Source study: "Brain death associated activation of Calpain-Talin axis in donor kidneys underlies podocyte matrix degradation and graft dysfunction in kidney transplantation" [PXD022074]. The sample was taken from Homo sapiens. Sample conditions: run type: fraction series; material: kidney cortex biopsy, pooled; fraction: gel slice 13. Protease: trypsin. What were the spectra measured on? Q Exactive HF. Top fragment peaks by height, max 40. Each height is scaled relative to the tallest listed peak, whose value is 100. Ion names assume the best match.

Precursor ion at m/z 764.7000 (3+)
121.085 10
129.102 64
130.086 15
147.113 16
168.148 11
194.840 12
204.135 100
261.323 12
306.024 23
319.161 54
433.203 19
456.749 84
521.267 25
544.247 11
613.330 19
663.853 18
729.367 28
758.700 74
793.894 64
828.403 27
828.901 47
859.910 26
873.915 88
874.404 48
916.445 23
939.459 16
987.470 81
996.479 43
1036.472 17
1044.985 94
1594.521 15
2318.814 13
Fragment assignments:
ion	m/z
y1	147.113
y2	204.135
y3	319.161
y4	433.203
b7^2+	456.749
b8^2+	521.267
b10^2+	613.330
b11^2+	663.853
b12^2+	729.367
b13^2+	793.894
b14^2+	873.915
b16^2+	987.470
b17^2+	1044.985
y1-H2O	129.102
y1-NH3	130.086
b17-NH3^2+	1036.472
precursor-H2O^3+	758.700
Assignment: IIREREDEIATMEC[Carbamidomethyl]INN[Deamidated]GK - 99%
Elemental formula: C93H158N28O35S2; Monoisotopic mass: 2291.0886 Da; Precursor mass error: -4.5 ppm; Bond coverage: 11 of 18; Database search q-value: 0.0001; Protein: 4-trimethylaminobutyraldehyde dehydrogenase (ALDH9A1, P49189); Residues: 83-101; Neutral mass: 2291.078 Da